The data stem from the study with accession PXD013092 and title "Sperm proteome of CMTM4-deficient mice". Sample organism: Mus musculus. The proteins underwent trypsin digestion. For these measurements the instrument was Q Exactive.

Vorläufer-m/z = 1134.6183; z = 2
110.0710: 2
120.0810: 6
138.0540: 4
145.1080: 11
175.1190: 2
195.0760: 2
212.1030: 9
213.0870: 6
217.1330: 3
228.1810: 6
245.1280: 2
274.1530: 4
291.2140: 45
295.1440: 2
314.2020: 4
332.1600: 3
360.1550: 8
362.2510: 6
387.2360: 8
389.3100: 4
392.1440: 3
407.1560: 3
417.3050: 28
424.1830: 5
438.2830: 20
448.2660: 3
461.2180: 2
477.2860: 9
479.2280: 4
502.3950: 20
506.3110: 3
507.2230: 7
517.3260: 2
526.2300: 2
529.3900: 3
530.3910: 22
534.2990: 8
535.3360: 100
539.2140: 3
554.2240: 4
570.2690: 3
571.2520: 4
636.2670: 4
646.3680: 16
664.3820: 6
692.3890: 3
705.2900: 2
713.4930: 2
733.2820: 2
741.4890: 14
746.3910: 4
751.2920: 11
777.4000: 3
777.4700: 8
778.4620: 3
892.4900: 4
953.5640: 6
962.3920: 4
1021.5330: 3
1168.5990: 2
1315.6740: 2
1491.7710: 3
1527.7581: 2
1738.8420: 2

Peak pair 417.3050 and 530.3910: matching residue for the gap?
Difference 113.0860, in line with leucine or isoleucine (L/I) (residue mass 113.0841).

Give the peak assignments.
291.2140 y_1 | 438.2830 y_2 | 535.3360 y_3 | 664.3820 y_4 | 777.4700 y_5 | 892.4900 y_6 | 1021.5330 y_7 | 1168.5990 y_8 | 1315.6740 y_9 | 1527.7581 y_11 | 1738.8420 y_13 | 417.3050 b_1 | 530.3910 b_2 | 741.4890 b_4 | 953.5640 b_6 | 1491.7710 b_10 | 746.3910 b_10^2 | 517.3260 y_3-18 | 646.3680 y_4-18 | 389.3100 a_1 | 502.3950 a_2 | 713.4930 a_4 | 212.1030 internal PN | 213.0870 internal PD | 217.1330 internal PF-28 | 245.1280 internal PF | 295.1440 internal FF | 360.1550 internal PDF | 392.1440 internal FED | 424.1830 internal PNPD | 507.2230 internal PDFF | 539.2140 internal DFFE | 571.2520 internal PNPDF | 636.2670 internal PDFFE | 751.2920 internal PDFFED | 120.0810 immonium F | 145.1080 intact tag

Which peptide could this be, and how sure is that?
[+144.1021]-K[+144.1021]IPNPDFFEDLEPFK[+144.1021] (prob. 0.99)

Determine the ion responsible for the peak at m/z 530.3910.
You are looking at b_2 at m/z 530.3910, which corresponds to the first 2 residues (KI), charge 1+.

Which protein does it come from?
Calnexin (Canx, P35564), residues 402 to 416.

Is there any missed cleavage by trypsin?
Yes, 1: after K1.